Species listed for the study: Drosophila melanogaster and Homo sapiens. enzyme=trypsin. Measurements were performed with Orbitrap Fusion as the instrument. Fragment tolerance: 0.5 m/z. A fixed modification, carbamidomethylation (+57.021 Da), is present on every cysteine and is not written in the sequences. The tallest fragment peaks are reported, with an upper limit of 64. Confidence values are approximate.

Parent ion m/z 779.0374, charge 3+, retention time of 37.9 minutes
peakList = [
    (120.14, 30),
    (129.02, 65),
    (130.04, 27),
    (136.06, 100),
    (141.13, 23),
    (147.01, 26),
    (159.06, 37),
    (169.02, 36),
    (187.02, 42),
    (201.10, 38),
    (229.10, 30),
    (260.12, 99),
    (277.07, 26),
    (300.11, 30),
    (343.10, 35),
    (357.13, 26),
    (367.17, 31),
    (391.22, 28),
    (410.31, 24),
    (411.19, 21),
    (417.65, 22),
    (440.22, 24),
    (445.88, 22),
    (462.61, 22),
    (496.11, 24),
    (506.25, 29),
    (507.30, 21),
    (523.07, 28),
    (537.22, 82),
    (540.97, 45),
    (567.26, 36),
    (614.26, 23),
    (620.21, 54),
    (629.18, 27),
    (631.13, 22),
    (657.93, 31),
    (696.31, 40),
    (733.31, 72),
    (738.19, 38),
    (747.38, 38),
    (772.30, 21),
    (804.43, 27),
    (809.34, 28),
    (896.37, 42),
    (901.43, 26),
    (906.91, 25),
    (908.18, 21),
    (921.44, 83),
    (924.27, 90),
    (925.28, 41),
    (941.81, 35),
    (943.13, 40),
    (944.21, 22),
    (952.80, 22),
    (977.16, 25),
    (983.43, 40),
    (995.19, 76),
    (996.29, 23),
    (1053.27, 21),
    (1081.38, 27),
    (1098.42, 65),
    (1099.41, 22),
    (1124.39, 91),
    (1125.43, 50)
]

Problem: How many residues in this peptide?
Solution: Number of residues: 21.

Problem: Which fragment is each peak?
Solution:
mz,ion
260.12,y2 +KI
391.22,y3 +M
506.25,y4 +D
620.21,y5 +N
733.31,y6 +I
896.37,y7 +Y
983.43,y8 +S
1098.42,y9 +D
169.02,b2 +AP
567.26,b6
696.31,b7 +E
809.34,b8 +L
924.27,b9 +D
462.61,b9^2
1124.39,b11 +AE
1081.38,y9-NH3
367.17,b4 or y6^2
136.06,Y immonium
925.28,b9 M+1
1099.41,y9 M+1
1125.43,b11 M+1

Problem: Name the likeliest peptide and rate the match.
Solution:
1. APPTAEELDAELDSYINDMKI [0.99]

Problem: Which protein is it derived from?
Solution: LD24793p (Ref1, Q9V3E7, Drosophila melanogaster), residues 246 to 266.

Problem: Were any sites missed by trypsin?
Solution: The missed-cleavage count is 1, with no cut after K20.